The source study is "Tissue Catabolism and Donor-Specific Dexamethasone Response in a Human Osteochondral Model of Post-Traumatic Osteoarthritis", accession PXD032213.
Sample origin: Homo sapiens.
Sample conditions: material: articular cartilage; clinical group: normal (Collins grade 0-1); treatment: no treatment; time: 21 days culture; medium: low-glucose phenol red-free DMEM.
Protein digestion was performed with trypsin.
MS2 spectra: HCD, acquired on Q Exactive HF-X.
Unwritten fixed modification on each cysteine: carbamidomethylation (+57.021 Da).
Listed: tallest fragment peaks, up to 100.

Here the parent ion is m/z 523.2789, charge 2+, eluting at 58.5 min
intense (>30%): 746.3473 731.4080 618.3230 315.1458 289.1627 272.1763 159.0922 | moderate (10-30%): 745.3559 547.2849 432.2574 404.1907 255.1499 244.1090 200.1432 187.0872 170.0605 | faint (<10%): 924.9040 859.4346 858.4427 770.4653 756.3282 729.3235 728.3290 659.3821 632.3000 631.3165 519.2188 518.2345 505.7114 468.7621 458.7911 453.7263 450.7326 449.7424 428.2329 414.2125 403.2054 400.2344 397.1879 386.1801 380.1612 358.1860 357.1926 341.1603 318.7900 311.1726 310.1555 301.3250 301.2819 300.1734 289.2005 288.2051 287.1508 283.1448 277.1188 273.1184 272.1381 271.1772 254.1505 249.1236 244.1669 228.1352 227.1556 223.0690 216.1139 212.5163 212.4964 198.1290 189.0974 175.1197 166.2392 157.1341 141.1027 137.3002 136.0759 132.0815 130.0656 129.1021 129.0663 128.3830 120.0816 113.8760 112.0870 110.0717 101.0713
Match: AGWLADGSLR [near certain, 99%]
PTMs: none | Elemental formula: C46H72N14O14 | Calculated mass: 1044.5352 Da | Error: +7.6 ppm | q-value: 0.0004 | From protein: Aggrecan core protein (ACAN, P16112) | Measured neutral mass: 1044.543 Da
Ion assignments: 101.0713 -> a2+; 112.0870 -> imm. R-NH3; 129.0663 -> b2+; 159.0922 -> imm. W; 175.1197 -> y1+; 216.1139 -> internal-GW-CO; 244.1090 -> internal-GW; 271.1772 -> y2-NH3+; 272.1763 -> internal-WL-CO; 287.1508 -> a3+; 288.2051 -> y2+; 300.1734 -> internal-WL; 315.1458 -> b3+; 357.1926 -> internal-GWL; 400.2344 -> a4+; 428.2329 -> b4+; 432.2574 -> y4+; 450.7326 -> y8-NH3++; 547.2849 -> y5+; 618.3230 -> y6+; 731.4080 -> y7+